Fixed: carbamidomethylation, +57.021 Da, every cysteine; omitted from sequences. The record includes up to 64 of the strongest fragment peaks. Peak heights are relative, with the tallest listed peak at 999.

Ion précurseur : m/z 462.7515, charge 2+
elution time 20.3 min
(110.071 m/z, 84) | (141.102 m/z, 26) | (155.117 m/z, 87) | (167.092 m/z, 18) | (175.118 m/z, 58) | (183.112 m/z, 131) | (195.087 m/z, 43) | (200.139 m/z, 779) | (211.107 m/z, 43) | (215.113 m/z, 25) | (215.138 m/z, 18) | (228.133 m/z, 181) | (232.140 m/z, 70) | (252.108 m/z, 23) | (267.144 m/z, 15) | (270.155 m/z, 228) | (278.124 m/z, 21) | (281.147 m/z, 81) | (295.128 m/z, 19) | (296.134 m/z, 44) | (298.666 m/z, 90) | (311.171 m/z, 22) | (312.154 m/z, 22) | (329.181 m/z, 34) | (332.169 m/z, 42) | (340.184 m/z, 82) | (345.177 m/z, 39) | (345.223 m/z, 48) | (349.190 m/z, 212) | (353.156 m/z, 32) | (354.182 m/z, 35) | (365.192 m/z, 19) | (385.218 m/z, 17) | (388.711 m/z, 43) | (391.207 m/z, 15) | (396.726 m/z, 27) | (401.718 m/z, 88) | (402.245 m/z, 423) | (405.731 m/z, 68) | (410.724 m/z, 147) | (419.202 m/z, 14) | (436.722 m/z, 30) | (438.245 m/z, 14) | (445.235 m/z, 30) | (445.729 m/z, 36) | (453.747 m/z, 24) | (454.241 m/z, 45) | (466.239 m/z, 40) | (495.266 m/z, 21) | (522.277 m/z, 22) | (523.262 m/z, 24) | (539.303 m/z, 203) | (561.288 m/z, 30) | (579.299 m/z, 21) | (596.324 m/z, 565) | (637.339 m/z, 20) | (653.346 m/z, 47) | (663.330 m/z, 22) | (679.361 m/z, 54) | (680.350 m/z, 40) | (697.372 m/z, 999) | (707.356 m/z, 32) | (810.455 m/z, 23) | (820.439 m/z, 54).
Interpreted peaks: 175.118 -> y1 | 232.140 -> y2 | 345.223 -> y3 | 402.245 -> y4 | 539.303 -> y5 | 270.155 -> y5^2+ | 596.324 -> y6 | 298.666 -> y6^2+ | 697.372 -> y7 | 349.190 -> y7^2+ | 810.455 -> y8 | 405.731 -> y8^2+ | 228.133 -> b2 | 329.181 -> b3 | 523.262 -> b5 | 215.113 -> y2-NH3 | 385.218 -> y4-NH3 | 522.277 -> y5-NH3 | 579.299 -> y6-NH3 | 679.361 -> y7-H2O | 680.350 -> y7-NH3 | 340.184 -> y7-H2O^2+ | 396.726 -> y8-H2O^2+ | 211.107 -> b2-NH3 | 311.171 -> b3-H2O | 312.154 -> b3-NH3 | 200.139 -> a2 | 495.266 -> a5 | 453.747 -> parent-H2O^2+ | 454.241 -> parent-NH3^2+ | 167.092 -> int(GH-CO) | 195.087 -> int(GH) | 215.138 -> int(LT) | 252.108 -> int(GHG) | 278.124 -> int(TGH-H2O) | 296.134 -> int(TGH) | 353.156 -> int(TGHG) | 365.192 -> int(GHGI) | 110.071 -> immonium H
ID: NLTGHGIGR (very strong)
Molecular formula: C38H65N15O12
Error: -5.7 ppm
Bonds covered: 8 of 8
Protein's organism: Flavobacterium johnsoniae

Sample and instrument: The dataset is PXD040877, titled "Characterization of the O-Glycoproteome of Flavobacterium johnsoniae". The analysed material came from Flavobacterium johnsoniae UW101. Sample conditions: strain: UW101; material: soluble fraction; extract: SDS-PAGE gel bands, trypsin digest. Digest: trypsin. Mass spectrometer: Orbitrap Fusion Lumos.